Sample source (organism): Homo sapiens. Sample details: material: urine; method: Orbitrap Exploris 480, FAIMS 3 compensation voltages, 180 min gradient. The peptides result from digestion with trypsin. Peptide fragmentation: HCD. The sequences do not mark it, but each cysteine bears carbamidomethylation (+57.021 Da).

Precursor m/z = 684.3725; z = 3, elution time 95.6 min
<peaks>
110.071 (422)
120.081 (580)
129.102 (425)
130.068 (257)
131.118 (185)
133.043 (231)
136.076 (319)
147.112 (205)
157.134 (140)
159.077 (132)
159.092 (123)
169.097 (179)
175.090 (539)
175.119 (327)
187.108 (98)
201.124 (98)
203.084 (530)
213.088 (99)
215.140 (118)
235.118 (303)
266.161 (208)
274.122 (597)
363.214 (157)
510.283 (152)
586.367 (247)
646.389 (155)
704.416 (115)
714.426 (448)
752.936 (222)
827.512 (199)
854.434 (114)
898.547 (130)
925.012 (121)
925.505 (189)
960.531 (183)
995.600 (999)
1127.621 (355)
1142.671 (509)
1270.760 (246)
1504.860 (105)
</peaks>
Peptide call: MAALCPHKFPAIQNLALR
Probability: 99%
Modifications: only the fixed ones; Bond coverage: 13 of 17; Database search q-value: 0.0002; Source protein: Monocyte differentiation antigen CD14 (CD14, P08571); Location: 213-230; Organism: Homo sapiens
Fragment annotation: immonium H (110.071), immonium F (120.081), immonium C(cam) (133.043), int. PA (169.097), a2+ (175.090), y1+ (175.119), b2+ (203.084), int. PH (235.118), int. HK (266.161), b3+ (274.122), int. PHK (363.214), int. PHKF (510.283), y5+ (586.367), y12++ (704.416), y6+ (714.426), y13++ (752.936), y7+ (827.512), y8+ (898.547), y16++ (925.012), y17++ (960.531), y9+ (995.600), y10+ (1142.671), y11+ (1270.760), y13+ (1504.860)